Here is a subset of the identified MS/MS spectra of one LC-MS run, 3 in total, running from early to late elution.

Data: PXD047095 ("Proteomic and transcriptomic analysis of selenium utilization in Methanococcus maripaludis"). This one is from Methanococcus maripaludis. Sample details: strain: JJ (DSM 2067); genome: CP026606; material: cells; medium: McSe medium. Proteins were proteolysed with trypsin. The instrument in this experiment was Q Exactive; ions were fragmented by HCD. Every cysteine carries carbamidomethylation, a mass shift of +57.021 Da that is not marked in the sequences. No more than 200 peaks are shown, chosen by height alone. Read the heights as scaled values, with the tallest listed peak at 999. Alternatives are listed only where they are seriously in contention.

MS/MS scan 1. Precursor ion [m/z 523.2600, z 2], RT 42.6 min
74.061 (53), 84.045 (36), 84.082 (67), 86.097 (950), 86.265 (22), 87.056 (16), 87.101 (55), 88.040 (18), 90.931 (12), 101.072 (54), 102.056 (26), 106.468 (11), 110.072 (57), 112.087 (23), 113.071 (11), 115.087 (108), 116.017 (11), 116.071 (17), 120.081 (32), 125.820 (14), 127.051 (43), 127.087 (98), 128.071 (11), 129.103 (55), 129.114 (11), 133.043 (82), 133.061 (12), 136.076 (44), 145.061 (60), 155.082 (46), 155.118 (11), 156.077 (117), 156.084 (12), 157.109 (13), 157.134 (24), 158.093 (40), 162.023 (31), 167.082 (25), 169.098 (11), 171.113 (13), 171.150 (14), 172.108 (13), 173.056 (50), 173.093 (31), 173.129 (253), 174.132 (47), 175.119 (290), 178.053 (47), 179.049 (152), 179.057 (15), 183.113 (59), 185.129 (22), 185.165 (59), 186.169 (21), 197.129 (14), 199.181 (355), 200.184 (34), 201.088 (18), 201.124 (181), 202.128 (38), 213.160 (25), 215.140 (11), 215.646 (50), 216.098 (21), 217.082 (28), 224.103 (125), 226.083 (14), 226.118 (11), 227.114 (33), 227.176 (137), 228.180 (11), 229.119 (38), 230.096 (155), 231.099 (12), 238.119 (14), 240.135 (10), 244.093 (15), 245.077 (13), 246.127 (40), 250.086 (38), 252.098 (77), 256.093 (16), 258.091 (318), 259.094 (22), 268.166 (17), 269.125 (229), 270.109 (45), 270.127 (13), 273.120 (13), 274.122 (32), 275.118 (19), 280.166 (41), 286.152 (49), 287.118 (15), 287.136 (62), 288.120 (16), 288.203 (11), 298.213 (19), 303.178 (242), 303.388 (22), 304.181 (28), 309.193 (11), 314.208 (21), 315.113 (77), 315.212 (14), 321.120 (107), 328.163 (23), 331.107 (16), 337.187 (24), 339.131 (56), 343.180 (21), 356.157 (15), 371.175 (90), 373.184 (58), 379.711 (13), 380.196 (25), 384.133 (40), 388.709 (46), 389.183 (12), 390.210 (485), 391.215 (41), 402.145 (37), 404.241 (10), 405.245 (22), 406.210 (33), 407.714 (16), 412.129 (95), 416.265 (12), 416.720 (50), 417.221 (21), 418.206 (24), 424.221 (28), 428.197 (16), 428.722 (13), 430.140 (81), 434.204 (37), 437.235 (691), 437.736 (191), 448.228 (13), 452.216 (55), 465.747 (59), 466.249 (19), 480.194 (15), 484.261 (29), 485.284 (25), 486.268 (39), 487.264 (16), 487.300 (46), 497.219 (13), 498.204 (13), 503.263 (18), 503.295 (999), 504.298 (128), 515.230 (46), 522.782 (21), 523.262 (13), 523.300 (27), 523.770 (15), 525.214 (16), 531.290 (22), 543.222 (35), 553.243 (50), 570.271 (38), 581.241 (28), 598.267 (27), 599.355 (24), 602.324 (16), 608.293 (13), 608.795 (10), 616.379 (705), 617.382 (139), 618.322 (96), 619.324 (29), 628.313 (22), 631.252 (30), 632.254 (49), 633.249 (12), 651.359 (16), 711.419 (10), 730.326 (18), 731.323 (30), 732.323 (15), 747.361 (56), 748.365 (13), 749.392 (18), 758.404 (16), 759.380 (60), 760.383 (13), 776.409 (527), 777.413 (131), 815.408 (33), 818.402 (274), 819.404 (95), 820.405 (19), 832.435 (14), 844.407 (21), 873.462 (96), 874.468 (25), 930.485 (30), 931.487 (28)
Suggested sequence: N(deam)GPCILSQR
P(correct): 99%
Other possibilities: none
Monoisotopic mass: 1044.5022 Da
Identified fragments:
| m/z | ion |
|---|---|
| 503.295 | y4 |
| 86.097 | imm. L/I |
| 616.379 | y5 |
| 437.235 | y7^2+ |
| 776.409 | y6 |
| 390.210 | y3 |
| 199.181 | int IL-28 |
| 258.091 | int PC |
| 175.119 | y1 |
| 173.129 | int LS-28 |
| 303.178 | y2 |
| 437.736 | y7^2+ 13C |
| 201.124 | int LS |
| 230.096 | int PC-28 |
| 617.382 | y5 13C |
| 227.176 | int IL |
| 777.413 | y6 13C |
| 504.298 | y4 13C |
| 127.087 | int GP-28 |
| 873.462 | y7 |
| 412.129 | b4-18 |
| 371.175 | int PCI |
| 133.043 | imm. C(cam) |
| 430.140 | b4 |
| 252.098 | b3-18 |
| 315.113 | int GPC |
| 759.380 | y6-17 |
| 145.061 | a2 |
| 183.113 | int LS-18 |
| 465.747 | y8^2+ |
| 373.184 | y3-17 |
| 87.101 | imm. L/I 13C |
| 101.072 | imm. Q |
| 173.056 | b2 |
| 286.152 | y2-17 |
| 174.132 | int LS-28 13C |
| 155.082 | int GP |
| 388.709 | y6^2+ |
| 515.230 | a5 |
| 270.109 | b3 |
| 391.215 | y3 13C |
| 246.127 | int CI-28 |
| 158.093 | y1-17 |
| 486.268 | y4-17 |
| 202.128 | int LS 13C |
| 402.145 | a4 |
| 84.045 | imm. Q-17 |
| 543.222 | b5 |
| 200.184 | int IL-28 13C |
| 274.122 | int CI |
| 930.485 | y8 |
| 484.261 | int PCIL |
| 931.487 | y8 13C |
| 304.181 | y2 13C |
| 874.468 | y7 13C |
| 485.284 | y4-18 |
| 380.196 | y6-17^2+ |
| 599.355 | y5-17 |
| 112.087 | imm. R-17 |
| 259.094 | int PC 13C |
| 216.098 | int SQ |
| 314.208 | int ILS |
| 466.249 | y8^2+ 13C |
| 88.040 | a1 |
| 525.214 | b5-18 |
| 428.197 | int GPCI |
| 758.404 | y6-18 |
| 760.383 | y6-17 13C |
| 157.109 | y1-18 |
| 428.722 | y7-17^2+ |
| 523.262 | parent^2+ |
| 156.084 | int GP 13C |
| 231.099 | int PC-28 13C |
| 129.114 | imm. R |
| 228.180 | int IL 13C |

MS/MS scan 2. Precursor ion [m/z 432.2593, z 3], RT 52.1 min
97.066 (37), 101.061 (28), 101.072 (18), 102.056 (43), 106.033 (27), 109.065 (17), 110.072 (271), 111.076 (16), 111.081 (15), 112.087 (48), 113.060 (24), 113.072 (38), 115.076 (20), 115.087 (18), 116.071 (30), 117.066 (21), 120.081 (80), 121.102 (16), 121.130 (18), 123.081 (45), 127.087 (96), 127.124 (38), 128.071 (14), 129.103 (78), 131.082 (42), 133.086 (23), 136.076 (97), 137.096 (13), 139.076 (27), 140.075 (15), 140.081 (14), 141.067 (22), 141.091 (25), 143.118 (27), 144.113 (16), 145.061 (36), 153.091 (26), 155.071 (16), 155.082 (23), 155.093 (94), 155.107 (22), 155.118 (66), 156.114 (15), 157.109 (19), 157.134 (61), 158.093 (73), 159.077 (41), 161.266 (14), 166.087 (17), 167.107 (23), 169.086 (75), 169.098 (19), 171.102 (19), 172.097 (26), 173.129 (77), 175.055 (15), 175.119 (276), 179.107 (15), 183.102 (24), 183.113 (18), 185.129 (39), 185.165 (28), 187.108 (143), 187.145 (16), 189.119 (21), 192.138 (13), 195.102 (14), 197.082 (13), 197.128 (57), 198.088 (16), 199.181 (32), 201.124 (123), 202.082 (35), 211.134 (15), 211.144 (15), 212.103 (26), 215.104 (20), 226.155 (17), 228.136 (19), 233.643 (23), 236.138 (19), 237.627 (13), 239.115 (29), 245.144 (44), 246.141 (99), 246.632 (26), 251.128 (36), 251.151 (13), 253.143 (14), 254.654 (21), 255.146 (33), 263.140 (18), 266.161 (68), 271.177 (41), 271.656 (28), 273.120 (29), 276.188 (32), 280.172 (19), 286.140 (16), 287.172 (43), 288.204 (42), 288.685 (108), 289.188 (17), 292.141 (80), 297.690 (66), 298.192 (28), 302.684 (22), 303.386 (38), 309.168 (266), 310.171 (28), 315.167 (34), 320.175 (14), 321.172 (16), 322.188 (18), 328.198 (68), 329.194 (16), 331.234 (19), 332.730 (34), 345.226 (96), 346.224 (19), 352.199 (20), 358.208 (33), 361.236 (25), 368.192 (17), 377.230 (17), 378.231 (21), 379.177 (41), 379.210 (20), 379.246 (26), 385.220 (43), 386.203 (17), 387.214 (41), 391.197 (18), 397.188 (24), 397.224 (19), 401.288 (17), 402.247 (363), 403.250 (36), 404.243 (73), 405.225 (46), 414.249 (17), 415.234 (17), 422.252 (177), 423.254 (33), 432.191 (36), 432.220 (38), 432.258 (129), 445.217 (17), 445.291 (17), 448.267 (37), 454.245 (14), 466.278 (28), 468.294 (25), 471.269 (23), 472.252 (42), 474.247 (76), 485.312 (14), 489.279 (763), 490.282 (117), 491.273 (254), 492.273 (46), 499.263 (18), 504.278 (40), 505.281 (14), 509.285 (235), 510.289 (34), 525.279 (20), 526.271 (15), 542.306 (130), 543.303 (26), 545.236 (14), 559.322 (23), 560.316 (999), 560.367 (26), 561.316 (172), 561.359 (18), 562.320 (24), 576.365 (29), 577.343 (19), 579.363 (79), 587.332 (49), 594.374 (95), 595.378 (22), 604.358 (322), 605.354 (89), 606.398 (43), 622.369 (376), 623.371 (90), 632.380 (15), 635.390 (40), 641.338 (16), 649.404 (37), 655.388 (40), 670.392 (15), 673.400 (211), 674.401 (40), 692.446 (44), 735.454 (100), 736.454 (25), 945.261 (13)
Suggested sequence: HK(carb)ISIIASGGIR
P(correct): 90%
Other possibilities: none
Monoisotopic mass: 1293.7517 Da
Identified fragments:
| m/z | ion |
|---|---|
| 560.316 | y6 |
| 489.279 | y5 |
| 622.369 | b5 |
| 402.247 | y4 |
| 604.358 | b5-18 |
| 175.119 | y1 |
| 110.072 | imm. H |
| 309.168 | b2 |
| 491.273 | b4-18 |
| 509.285 | b4 |
| 673.400 | y7 |
| 422.252 | b3 |
| 561.316 | y6 13C |
| 542.306 | y6-18 |
| 432.258 | parent^3+ |
| 201.124 | int IS |
| 490.282 | y5 13C |
| 735.454 | b6 |
| 246.141 | b4-18^2+ |
| 345.226 | y3 |
| 594.374 | a5 |
| 623.371 | b5 13C |
| 292.141 | b2-17 |
| 173.129 | int IS-28 |
| 158.093 | y1-17 |
| 404.243 | b3-18 |
| 328.198 | y3-17 |
| 157.134 | int IA-28 |
| 112.087 | imm. R-17 |
| 405.225 | b3-17 |
| 492.273 | b4-18 13C |
| 245.144 | y5^2+ |
| 385.220 | y4-17 |
| 472.252 | y5-17 |
| 288.204 | y2 |
| 131.082 | int AS-28 |
| 159.077 | int AS |
| 271.177 | y2-17 |
| 674.401 | y7 13C |
| 655.388 | y7-18 |
| 185.129 | int IA |
| 145.061 | int SG |
| 403.250 | y4 13C |
| 202.082 | int SGG |
| 315.167 | int SGGI |
| 510.289 | b4 13C |
| 423.254 | b3 13C |
| 255.146 | b4^2+ |
| 273.120 | int ASGG |
| 310.171 | b2 13C |
| 271.656 | y6-18^2+ |
| 246.632 | b4-17^2+ |
| 736.454 | b6 13C |
| 562.320 | y6 13C2 |
| 471.269 | y5-18 |
| 595.378 | a5 13C |
| 141.067 | int AS-18 |
| 302.684 | b5-18^2+ |
| 117.066 | int SG-28 |
| 157.109 | y1-18 |
| 228.136 | int GGI |
| 236.138 | y5-18^2+ |
| 183.113 | int IS-18 |
| 111.076 | imm. H 13C |
| 485.312 | int K(carb)ISI |

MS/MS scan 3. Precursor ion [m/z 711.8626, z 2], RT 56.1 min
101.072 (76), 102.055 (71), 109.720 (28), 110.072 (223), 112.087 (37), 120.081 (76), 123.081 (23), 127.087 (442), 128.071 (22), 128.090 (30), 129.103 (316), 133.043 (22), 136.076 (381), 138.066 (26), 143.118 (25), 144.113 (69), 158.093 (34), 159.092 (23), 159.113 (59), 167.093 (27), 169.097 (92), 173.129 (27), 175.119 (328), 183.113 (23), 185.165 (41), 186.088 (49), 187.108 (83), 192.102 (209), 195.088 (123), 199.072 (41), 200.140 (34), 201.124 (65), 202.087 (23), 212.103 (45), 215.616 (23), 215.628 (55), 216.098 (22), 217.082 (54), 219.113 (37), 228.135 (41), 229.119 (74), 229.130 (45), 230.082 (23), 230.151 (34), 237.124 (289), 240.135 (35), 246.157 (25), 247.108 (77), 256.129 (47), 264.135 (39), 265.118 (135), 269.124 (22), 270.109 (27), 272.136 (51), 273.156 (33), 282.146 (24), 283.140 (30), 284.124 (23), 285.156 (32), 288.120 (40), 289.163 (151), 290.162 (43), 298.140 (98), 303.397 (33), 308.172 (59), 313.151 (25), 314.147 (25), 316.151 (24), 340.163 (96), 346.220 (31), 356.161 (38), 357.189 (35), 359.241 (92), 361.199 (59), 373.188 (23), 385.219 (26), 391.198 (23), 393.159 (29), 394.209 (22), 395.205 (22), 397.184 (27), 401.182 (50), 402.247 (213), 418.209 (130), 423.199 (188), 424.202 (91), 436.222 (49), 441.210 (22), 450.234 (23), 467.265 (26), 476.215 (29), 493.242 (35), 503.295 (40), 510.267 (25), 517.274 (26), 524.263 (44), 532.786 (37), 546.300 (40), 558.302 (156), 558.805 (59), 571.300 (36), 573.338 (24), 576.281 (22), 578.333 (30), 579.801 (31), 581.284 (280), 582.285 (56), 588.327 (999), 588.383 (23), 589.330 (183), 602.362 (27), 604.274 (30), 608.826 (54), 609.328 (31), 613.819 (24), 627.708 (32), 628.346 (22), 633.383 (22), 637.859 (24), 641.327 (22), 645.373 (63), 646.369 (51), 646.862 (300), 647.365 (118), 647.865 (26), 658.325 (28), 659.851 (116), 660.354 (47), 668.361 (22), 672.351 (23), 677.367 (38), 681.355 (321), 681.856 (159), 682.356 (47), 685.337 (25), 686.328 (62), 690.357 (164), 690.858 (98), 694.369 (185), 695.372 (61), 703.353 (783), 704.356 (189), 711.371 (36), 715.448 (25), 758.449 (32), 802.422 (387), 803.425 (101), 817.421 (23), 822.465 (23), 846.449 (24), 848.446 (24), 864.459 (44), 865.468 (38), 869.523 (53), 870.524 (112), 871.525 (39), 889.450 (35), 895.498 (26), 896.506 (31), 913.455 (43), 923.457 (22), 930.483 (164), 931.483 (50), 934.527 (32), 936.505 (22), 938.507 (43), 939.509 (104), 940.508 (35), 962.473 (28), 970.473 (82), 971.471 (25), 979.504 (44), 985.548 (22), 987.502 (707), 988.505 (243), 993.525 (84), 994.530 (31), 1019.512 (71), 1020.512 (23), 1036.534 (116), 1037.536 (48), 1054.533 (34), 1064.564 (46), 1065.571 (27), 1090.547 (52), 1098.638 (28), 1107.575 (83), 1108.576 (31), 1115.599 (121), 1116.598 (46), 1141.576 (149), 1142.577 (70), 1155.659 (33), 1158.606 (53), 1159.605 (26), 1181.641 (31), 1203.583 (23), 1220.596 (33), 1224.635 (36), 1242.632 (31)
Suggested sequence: YTK(carb)GQVDWLNR
P(correct): 85%
Other possibilities: none of these (prob. 15%)
Monoisotopic mass: 1421.7052 Da
Identified fragments:
| m/z | ion |
|---|---|
| 588.327 | y4 |
| 703.353 | y5 |
| 987.502 | y8 |
| 802.422 | y6 |
| 136.076 | imm. Y |
| 175.119 | y1 |
| 237.124 | a2 |
| 988.505 | y8 13C |
| 402.247 | y3 |
| 704.356 | y5 13C |
| 589.330 | y4 13C |
| 930.483 | y7 |
| 289.163 | y2 |
| 1141.576 | y9-17 |
| 265.118 | b2 |
| 418.209 | b3-18 |
| 803.425 | y6 13C |
| 970.473 | y8-17 |
| 247.108 | b2-18 |
| 101.072 | imm. Q |
| 1142.577 | y9-17 13C |
| 686.328 | y5-17 |
| 1158.606 | y9 |
| 272.136 | y2-17 |
| 931.483 | y7 13C |
| 401.182 | int VDW |
| 436.222 | b3 |
| 186.088 | int GQ |
| 229.130 | int K(carb)G |
| 913.455 | y7-17 |
| 228.135 | int QV |
| 112.087 | imm. R-17 |
| 571.300 | y4-17 |
| 493.242 | b4 |
| 357.189 | int K(carb)GQ |
| 200.140 | int QV-28 |
| 158.093 | y1-17 |
| 273.156 | int TK(carb) |
| 285.156 | int GQV |
| 1242.632 | y10-17 |
| 579.801 | y9^2+ |
| 604.274 | b5-17 |
| 476.215 | b4-17 |
| 385.219 | y3-17 |
| 1159.605 | y9 13C |
| 685.337 | y5-18 |
| 971.471 | y8-17 13C |
| 159.092 | imm. W |